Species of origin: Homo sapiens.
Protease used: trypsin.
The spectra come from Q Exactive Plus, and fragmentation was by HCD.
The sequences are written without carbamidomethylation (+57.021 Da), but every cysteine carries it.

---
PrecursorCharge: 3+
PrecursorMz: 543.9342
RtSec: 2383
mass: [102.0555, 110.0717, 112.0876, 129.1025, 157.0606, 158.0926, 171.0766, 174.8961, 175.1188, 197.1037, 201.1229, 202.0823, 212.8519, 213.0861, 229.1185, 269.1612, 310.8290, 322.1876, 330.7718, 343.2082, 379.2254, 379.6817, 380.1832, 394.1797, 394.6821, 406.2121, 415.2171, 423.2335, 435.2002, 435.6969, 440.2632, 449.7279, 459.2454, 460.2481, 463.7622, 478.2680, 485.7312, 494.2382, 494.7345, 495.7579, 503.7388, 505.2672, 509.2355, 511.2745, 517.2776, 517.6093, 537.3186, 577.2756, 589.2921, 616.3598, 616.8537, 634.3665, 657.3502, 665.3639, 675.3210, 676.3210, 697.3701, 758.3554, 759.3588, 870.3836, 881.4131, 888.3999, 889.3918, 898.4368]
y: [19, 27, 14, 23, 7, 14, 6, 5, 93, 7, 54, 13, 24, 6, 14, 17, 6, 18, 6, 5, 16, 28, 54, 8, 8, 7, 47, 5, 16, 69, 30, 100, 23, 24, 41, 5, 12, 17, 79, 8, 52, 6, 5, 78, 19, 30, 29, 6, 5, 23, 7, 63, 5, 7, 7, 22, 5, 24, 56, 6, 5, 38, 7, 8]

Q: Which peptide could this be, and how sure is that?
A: SNSLRRDS(ph)PPPPAR
Estimated probability: 0.95

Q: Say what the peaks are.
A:
449.73 → b8-H3PO4++
175.12 → y1
511.27 → parent-H3PO4+++
634.37 → y6
415.22 → b7++
440.26 → y4
537.32 → y5
269.16 → y5++
158.09 → y1-NH3
112.09 → imm R-NH3
202.08 → b2
406.21 → b7-H2O++
343.21 → y3
423.23 → y4-NH3
697.37 → b6-NH3

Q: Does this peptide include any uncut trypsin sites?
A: 2 missed: after R5 and R6.

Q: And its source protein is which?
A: Serine/threonine-protein kinase PAK 4 (PAK4, O96013), residues 97 to 110.